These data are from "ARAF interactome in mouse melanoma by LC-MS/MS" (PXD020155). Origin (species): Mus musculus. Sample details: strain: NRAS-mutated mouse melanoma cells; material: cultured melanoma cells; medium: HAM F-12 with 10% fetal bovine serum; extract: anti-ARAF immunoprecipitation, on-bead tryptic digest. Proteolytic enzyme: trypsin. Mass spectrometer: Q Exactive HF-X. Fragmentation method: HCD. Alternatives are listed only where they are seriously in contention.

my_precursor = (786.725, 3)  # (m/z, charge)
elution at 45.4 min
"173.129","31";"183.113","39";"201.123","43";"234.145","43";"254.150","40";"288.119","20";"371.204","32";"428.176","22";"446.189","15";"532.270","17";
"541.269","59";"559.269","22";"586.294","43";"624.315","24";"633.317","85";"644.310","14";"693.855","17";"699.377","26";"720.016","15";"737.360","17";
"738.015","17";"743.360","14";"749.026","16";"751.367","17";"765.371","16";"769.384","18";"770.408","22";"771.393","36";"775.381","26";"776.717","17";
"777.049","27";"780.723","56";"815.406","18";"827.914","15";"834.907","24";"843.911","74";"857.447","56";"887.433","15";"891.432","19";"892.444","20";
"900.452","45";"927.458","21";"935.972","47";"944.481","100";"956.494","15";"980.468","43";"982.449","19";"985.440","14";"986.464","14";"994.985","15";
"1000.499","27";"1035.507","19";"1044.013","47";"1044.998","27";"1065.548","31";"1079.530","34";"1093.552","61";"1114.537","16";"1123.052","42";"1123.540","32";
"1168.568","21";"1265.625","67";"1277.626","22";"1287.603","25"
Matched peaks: none
Candidate: unidentified